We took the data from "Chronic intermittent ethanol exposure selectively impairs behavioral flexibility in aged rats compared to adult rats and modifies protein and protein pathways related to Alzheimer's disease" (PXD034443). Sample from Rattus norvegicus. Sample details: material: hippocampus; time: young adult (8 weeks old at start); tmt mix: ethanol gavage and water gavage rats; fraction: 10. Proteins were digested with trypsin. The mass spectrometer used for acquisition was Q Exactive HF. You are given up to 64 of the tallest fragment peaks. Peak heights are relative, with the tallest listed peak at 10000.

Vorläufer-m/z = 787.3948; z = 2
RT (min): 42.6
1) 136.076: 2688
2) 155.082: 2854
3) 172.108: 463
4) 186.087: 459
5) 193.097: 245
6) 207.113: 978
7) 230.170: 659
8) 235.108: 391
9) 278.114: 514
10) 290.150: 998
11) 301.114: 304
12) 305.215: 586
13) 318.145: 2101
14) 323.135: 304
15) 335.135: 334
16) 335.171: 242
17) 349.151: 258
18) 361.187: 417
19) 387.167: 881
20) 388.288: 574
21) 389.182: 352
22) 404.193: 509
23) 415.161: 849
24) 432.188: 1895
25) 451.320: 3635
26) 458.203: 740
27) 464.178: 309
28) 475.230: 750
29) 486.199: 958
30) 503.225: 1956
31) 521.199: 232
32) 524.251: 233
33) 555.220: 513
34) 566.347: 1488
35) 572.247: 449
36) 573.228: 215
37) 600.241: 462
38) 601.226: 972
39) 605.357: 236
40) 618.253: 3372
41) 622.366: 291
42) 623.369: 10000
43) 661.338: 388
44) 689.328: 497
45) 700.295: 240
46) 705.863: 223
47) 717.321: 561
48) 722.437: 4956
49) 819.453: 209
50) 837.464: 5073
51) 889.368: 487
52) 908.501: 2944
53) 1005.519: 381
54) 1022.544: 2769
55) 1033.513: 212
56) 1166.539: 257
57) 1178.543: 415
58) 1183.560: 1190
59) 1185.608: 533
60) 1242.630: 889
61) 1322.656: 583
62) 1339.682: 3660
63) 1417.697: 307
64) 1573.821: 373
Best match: YAPGYNADVGDK(+304.21) (prob. 99%)
Mods: a TMTpro tag on K12; Chemical formula: C64[13C]7H105N15[15N]2O23; Monoisotopic mass: 1572.7745 Da; Cleavages seen: 11 of 11; Stretches of unproven order: none
Ions assigned:
  136.076 Imm-Y
  155.082 internal-PG
  186.087 internal-NA
  207.113 a2
  235.108 b2
  278.114 internal-YN
  301.114 internal-NAD
  305.215 cleaved tag
  318.145 internal-PGY
  335.135 internal-GYN
  349.151 internal-YNA
  361.187 a4
  389.182 b4
  432.188 internal-PGYN
  451.320 y1
  464.178 internal-YNAD
  503.225 internal-PGYNA
  566.347 y2
  605.357 y3-H2O
  618.253 internal-PGYNAD
  623.369 y3
  661.338 y10-H2O++
  705.863 y11++
  722.437 y4
  819.453 y5-H2O
  837.464 y5
  908.501 y6
  1005.519 y7-NH3
  1022.544 y7
  1185.608 y8
  1242.630 y9
  1322.656 y10-NH3
  1339.682 y10